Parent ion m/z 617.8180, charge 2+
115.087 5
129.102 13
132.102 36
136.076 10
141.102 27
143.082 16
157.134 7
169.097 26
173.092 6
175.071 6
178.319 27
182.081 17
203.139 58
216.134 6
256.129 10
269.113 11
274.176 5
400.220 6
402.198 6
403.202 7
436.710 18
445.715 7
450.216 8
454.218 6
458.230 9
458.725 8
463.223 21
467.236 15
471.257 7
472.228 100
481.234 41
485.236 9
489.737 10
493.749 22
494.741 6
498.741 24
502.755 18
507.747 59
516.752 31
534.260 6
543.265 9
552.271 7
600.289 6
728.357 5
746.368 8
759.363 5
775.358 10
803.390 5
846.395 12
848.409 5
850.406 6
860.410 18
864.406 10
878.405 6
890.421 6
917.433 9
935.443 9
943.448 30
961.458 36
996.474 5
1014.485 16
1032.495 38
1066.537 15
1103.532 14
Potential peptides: {"APSSKSTSGGTAAL": "99%"}
Mods: none | Molecular formula: C50H87N15O21 | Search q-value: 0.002 | Measured neutral mass: 1233.621 Da
Peak annotations:
- 115.087: int(AA-CO)
- 132.102: y1
- 141.102: a2
- 143.082: int(AA)
- 169.097: b2
- 173.092: int(TA)
- 175.071: int(SS)
- 203.139: y2
- 216.134: int(SK)
- 256.129: b3
- 274.176: y3
- 400.220: int(PSSK)
- 402.198: b9++
- 471.257: b5
- 472.228: b11-H2O++
- 481.234: b11++
- 507.747: b12-H2O++
- 516.752: b12++
- 543.265: b13-H2O++
- 552.271: b13++
- 728.357: b8-H2O
- 746.368: b8
- 803.390: b9
- 860.410: b10
- 943.448: b11-H2O
- 961.458: b11
- 1014.485: b12-H2O
- 1032.495: b12
- 1066.537: y12
- 1103.532: b13

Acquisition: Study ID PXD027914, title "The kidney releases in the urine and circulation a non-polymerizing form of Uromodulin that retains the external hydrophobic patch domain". Source organism: Homo sapiens. The sample: method: Orbitrap Fusion Lumos, chymotrypsin digest, EThcD. Digest: chymotrypsin. Fragmented by HCD.